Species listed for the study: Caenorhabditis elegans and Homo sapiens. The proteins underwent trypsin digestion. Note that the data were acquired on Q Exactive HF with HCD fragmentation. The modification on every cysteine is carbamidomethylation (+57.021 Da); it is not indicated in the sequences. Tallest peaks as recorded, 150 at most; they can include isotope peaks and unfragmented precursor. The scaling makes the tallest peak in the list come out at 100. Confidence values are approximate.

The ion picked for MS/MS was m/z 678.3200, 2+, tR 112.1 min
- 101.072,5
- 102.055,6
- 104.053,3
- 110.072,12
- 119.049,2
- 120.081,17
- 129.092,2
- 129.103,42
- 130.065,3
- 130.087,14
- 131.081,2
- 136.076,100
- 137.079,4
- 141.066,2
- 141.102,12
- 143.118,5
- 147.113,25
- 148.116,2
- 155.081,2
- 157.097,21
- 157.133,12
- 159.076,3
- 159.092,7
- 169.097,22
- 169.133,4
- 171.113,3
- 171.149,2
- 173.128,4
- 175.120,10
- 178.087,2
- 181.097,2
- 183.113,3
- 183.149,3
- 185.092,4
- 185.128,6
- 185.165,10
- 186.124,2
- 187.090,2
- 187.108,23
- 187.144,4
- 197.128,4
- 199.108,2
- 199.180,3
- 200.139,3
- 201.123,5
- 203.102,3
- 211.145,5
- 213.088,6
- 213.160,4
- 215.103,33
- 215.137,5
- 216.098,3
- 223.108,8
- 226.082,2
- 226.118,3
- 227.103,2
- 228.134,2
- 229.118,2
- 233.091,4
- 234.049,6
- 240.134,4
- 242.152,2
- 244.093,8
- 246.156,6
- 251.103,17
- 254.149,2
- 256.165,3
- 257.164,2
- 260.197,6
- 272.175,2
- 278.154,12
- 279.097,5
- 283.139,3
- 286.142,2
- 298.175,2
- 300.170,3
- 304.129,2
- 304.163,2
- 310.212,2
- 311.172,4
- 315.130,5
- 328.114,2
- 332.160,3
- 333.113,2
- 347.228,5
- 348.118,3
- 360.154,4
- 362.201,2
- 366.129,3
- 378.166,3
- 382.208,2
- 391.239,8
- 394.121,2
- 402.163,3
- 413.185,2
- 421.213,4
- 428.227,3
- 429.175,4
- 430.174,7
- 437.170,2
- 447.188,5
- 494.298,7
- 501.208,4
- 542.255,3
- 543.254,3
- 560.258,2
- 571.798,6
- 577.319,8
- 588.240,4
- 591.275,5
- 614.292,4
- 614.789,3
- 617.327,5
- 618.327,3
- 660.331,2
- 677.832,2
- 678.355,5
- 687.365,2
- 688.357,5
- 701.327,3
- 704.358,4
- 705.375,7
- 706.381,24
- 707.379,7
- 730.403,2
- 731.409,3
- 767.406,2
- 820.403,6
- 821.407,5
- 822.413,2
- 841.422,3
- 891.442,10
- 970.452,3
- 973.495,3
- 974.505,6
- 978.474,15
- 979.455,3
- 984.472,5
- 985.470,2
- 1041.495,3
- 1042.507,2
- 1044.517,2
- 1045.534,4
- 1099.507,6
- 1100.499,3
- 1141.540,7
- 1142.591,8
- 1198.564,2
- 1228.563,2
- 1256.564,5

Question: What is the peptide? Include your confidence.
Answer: VDYSADQWLMK (firm, 99%)

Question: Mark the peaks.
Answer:
101.072  imm Q
104.053  imm M
129.103  y1-H2O
130.087  y1-NH3
136.076  imm Y
137.079  imm Y isotope
147.113  y1
148.116  y1 isotope
159.092  imm W
187.108  a2
215.103  b2
278.154  y2
315.130  internal-ADQ
348.118  internal-DYS-H2O
360.154  b3-H2O
366.129  internal-DYS
378.166  b3
391.239  y3
402.163  internal-SADQ
428.227  internal-QWL
430.174  internal-DQW
437.170  internal-DYSA
447.188  b4-H2O
501.208  internal-ADQW
543.254  internal-DQWL
577.319  y4
688.357  y5-NH3
705.375  y5
820.403  y6
891.442  y7
978.474  y8
1141.540  y9
1256.564  y10
Apparently also in the isolation window: GVVDYDPDFSIK, charge 2, m/z 677.83; its peaks: b2 157.097, b3 256.165, y2 260.197, y3 347.228, y4 494.298, y6 706.381, y7 821.407, y8 984.472, y10 1198.564